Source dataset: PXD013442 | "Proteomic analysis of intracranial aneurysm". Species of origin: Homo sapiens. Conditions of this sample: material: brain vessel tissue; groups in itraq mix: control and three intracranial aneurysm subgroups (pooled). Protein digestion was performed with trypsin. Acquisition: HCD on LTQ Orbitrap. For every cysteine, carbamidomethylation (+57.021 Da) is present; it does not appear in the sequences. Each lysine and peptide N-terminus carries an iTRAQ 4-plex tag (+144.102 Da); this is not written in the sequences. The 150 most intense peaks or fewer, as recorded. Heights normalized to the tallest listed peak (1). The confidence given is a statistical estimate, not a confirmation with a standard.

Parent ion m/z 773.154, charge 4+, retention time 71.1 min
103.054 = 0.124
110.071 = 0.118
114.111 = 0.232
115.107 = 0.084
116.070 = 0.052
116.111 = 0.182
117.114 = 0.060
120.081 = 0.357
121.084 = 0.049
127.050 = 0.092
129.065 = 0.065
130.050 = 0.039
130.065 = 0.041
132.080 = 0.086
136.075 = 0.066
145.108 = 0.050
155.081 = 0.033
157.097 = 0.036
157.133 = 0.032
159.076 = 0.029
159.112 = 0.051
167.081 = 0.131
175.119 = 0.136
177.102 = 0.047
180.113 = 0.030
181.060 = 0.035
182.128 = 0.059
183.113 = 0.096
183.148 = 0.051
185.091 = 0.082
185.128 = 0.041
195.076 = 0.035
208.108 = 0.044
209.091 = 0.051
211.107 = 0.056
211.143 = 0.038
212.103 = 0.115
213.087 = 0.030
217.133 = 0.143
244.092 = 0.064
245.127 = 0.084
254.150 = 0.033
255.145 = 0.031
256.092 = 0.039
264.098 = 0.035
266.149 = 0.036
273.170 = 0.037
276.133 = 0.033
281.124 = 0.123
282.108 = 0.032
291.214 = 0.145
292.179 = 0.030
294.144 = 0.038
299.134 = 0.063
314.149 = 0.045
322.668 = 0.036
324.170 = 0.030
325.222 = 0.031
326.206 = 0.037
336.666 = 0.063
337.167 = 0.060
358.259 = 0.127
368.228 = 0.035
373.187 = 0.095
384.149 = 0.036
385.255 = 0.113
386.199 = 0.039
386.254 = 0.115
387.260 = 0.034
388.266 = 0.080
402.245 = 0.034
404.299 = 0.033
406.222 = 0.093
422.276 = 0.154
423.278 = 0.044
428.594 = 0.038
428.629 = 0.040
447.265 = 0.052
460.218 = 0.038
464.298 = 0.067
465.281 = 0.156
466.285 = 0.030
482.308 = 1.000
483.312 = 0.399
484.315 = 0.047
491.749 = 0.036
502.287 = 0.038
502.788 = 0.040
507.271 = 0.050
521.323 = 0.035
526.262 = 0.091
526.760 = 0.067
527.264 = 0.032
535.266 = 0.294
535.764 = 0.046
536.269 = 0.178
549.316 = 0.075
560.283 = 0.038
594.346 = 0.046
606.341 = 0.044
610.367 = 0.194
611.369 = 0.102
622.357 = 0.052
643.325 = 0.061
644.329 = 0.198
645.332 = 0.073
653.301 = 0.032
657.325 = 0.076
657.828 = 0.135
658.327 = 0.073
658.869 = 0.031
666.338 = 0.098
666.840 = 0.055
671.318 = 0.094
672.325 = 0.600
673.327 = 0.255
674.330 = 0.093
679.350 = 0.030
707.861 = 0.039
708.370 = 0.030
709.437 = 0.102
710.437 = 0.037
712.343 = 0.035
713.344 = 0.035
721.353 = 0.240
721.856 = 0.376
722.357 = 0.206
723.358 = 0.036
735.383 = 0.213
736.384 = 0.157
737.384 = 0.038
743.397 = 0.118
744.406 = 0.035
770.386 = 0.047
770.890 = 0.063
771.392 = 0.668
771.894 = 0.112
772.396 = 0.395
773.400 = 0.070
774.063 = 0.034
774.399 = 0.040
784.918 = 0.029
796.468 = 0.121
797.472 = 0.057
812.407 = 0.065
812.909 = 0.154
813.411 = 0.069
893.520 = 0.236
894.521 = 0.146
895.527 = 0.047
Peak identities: [(110.071, "immonium H"), (114.111, "tag reporter"), (115.107, "tag reporter"), (116.111, "tag reporter"), (117.114, "tag reporter"), (120.081, "immonium F"), (121.084, "immonium F 13C"), (129.065, "int. AG"), (145.108, "whole tag"), (157.097, "int. SP-CO"), (157.133, "int. AL-CO"), (167.081, "int. SP-H2O"), (175.119, "y1"), (183.148, "int. PL-CO"), (185.091, "int. SP"), (185.128, "int. AL"), (211.143, "int. PL"), (212.103, "int. PN"), (217.133, "int. PF-CO"), (244.092, "int. DQ"), (245.127, "int. PF"), (276.133, "int. FQ"), (281.124, "int. PNS-H2O"), (292.179, "b1"), (299.134, "int. PNS"), (336.666, "b5^2+"), (368.228, "y3-NH3"), (373.187, "int. PFQ"), (385.255, "y3"), (386.199, "b6^2+"), (406.222, "b3"), (447.265, "y8^2+"), (460.218, "int. SPFQ"), (464.298, "y4-H2O"), (465.281, "y4-NH3"), (466.285, "y4-NH3 13C"), (482.308, "y4"), (483.312, "y4 13C"), (484.315, "y4 13C2"), (491.749, "b8^2+"), (502.287, "y9-H2O^2+"), (502.788, "y9-H2O^2+ 13C"), (507.271, "a4"), (526.262, "b9-H2O^2+"), (526.760, "b9-H2O^2+ 13C"), (527.264, "b9-H2O^2+ 13C2"), (535.266, "b4"), (536.269, "b4 13C"), (610.367, "y5"), (611.369, "y5 13C"), (644.329, "a5"), (645.332, "a5 13C"), (657.325, "b11^2+"), (671.318, "int. PNSPFQ"), (672.325, "b5"), (673.327, "b5 13C"), (674.330, "b5 13C2"), (709.437, "y6"), (710.437, "y6 13C"), (712.343, "b12-H2O^2+"), (721.353, "b12^2+"), (721.856, "b12^2+ 13C"), (722.357, "b12^2+ 13C2"), (743.397, "a6"), (744.406, "a6 13C"), (770.890, "b13^2+"), (771.392, "b6"), (772.396, "b6 13C"), (773.400, "b6 13C2"), (774.399, "b6 13C3"), (796.468, "y7"), (797.472, "y7 13C"), (812.407, "b14-H2O^2+"), (893.520, "y8"), (894.521, "y8 13C"), (895.527, "y8 13C2")]
Sequence: FGGEHVPNSPFQVTALAGDQPSVQPPLR
Match probability: 0.99
PTMs: only the fixed ones; Monoisotopic mass: 3088.5852 Da; Explained intensity: 70%; Backbone bonds with an ion: 16 of 27; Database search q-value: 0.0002; From protein: Filamin-A (FLNA, P21333); Position in protein: 1726-1753; Protein's organism: Homo sapiens; Observed mass: 3088.587 Da; Residues whose order the peaks leave open: P7-N8, S9-F11, T14-Q20, P26-L27